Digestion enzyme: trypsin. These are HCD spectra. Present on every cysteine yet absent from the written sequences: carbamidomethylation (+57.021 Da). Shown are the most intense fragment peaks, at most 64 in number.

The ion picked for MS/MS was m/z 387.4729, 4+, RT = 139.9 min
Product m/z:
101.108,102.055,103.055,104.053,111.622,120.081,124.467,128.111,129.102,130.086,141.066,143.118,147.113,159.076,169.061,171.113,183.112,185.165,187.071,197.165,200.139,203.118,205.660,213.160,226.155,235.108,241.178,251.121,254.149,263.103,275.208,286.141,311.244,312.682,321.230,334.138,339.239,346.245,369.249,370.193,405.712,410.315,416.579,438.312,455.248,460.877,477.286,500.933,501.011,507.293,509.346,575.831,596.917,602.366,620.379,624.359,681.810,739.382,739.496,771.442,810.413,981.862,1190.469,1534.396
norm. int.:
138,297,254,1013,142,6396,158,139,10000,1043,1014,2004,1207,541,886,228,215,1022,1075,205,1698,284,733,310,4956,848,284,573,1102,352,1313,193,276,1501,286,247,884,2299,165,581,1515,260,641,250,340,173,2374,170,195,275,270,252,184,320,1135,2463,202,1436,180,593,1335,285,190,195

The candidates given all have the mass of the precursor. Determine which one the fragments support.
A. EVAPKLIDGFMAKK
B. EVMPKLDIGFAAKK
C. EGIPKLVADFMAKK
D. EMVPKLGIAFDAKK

C - EGIPKLVADFMAKK.

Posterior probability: 0.99
Ions assigned: 101.11 = K immonium, 102.06 = a1, 104.05 = M immonium, 120.08 = F immonium, 129.10 = y1-H2O, 130.09 = y1-NH3, 143.12 = int. GI-CO, 147.11 = y1, 159.08 = a2, 169.06 = b2-H2O, 171.11 = int. GI, 185.17 = int. LV-CO, 187.07 = b2, 200.14 = int. AK, 213.16 = int. LV, 226.16 = int. PK, 235.11 = int. DF-CO, 254.15 = b5-H2O++, 263.10 = int. DF, 275.21 = y2, 286.14 = int. VAD, 312.68 = y5++, 334.14 = int. ADF, 339.24 = int. IPK, 346.25 = y3, 370.19 = y6++, 405.71 = y7++, 416.58 = y11+++, 455.25 = y8++, 477.29 = y4, 507.29 = b5-H2O, 509.35 = int. PKLVA, 575.83 = y10++, 620.38 = b6-H2O, 624.36 = y5, 739.38 = y6, 810.41 = y7